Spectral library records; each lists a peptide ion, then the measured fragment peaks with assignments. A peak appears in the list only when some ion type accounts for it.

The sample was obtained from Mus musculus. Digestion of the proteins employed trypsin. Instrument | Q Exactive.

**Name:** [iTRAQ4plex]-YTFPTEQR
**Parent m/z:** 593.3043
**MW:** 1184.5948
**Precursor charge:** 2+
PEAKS
878.437 / 100 "y7"
860.429 / 8 "y7-18"
777.390 / 42 "y6"
760.362 / 11 "y6-17"
630.321 / 96 "y5"
613.294 / 38 "y5-17"
556.289 / 24 "b3"
538.279 / 10 "b3-18"
533.269 / 9 "y4"
528.293 / 21 "a3"
456.210 / 11 "int. PTEQ"
409.220 / 18 "b2"
391.210 / 15 "b2-18"
328.149 / 8 "int. PTE"
310.139 / 10 "int. PTE-18"
308.173 / 28 "b1"
303.177 / 90 "y2"
286.151 / 22 "y2-17"
280.178 / 12 "a1"
199.108 / 9 "int. PT"
175.119 / 80 "y1"
158.092 / 19 "y1-17"
145.108 / 59 "whole tag"
136.076 / 19 "imm(Y)"
120.081 / 11 "imm(F)"
112.087 / 7 "imm(R-17)"
Probability correct: 0.99

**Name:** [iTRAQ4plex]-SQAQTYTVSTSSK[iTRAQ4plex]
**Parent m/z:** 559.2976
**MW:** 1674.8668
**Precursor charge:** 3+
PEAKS
906.444 / 23 "b7-18"
823.404 / 7 "b6"
752.428 / 11 "y6"
660.343 / 28 "b5"
653.359 / 43 "y5"
642.334 / 33 "b5-18"
566.328 / 18 "y4"
550.783 / 12 "y9-17^2"
465.279 / 31 "y3"
431.237 / 24 "b3"
378.246 / 30 "y2"
360.200 / 10 "b2"
291.215 / 100 "y1"
232.141 / 8 "b1"
145.108 / 26 "whole tag"
136.076 / 40 "imm(Y)"
101.071 / 12 "imm(Q)"
Probability correct: 0.99